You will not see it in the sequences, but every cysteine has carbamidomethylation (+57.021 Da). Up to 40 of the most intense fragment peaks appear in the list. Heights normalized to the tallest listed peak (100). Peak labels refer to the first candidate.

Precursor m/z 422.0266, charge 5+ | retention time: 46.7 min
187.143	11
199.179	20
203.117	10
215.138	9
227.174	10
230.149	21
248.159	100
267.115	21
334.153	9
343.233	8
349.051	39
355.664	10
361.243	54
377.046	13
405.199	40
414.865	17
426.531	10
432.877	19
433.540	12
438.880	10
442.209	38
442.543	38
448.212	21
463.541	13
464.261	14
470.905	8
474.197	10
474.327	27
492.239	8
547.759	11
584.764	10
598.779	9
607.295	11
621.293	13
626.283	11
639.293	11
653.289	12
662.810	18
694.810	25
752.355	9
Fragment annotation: 230.15 y2-H2O+, 248.16 y2+, 267.12 a2+, 343.23 y3-H2O+, 361.24 y3+, 474.20 b4-CH4SO+, 474.33 y4+, 584.76 b10++, 653.29 b11++, 694.81 b12-H2O++
ID: M[+15.9949]FNEVHSIHGHTLLLITK (prob. 0.90)
PTMs: oxidation on M1 | Intensity explained: 38% | Bond coverage: 5 of 17 | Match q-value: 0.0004 | Residues the ladder does not order: M1-G10, T12-L14, T17-K18

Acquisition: Proteolysis was carried out with trypsin. Instrument used: Orbitrap Fusion Lumos. Fragmentation used: HCD.